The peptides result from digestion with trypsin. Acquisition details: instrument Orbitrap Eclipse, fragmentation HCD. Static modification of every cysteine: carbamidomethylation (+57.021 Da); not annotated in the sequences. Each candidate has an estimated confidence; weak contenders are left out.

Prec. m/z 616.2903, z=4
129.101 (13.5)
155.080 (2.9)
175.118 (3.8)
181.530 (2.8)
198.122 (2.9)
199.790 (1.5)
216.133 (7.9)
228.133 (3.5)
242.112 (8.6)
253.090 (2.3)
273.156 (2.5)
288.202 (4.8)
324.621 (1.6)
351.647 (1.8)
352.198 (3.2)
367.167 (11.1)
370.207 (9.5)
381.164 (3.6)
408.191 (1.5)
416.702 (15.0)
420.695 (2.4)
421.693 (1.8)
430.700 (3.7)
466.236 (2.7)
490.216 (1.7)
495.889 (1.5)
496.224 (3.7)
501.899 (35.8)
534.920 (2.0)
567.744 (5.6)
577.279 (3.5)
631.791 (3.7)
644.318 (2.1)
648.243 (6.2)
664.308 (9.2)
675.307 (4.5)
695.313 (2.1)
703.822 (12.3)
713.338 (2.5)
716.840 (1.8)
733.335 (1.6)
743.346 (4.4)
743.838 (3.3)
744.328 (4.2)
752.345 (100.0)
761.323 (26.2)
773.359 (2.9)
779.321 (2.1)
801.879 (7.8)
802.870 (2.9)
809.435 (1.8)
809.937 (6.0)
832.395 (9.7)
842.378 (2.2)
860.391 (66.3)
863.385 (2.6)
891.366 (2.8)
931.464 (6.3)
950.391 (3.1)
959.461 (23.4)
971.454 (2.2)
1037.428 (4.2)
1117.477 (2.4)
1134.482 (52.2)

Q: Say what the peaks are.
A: 175.118 (y1), 288.202 (y2), 577.279 (y4), 664.308 (y5), 950.391 (y8), 1037.428 (y9), 1134.482 (y10), 567.744 (y10 2+), 631.791 (y11 2+), 675.307 (y12 2+), 703.822 (y13 2+), 752.345 (y14 2+), 501.899 (y14 3+), 801.879 (y15 2+), 534.920 (y15 3+), 648.243 (b5), 324.621 (b5 2+), 761.323 (b6), 381.164 (b6 2+), 860.391 (b7), 430.700 (b7 2+), 959.461 (b8), 743.346 (y14-H2O 2+), 743.838 (y14-NH3 2+), 842.378 (b7-H2O), 421.693 (b7-H2O 2+), 832.395 (a7), 931.464 (a8), 155.080 (int PG), 198.122 (int SK-H2O), 216.133 (int SK), 242.112 (int PGS), 273.156 (int GSK), 370.207 (int PGSK)

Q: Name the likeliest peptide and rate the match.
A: SECRDLVVPGSKPSGNDSCELR
Conf.: 0.99

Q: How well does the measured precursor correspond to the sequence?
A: Since the calculated m/z is 616.2904, the error works out to -0.2 ppm.

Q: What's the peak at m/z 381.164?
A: m/z 381.164 is due to b6 2+, that is, the first 6 residues (SECRDL), charge 2+.

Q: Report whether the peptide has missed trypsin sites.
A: 1, C-terminal to R4.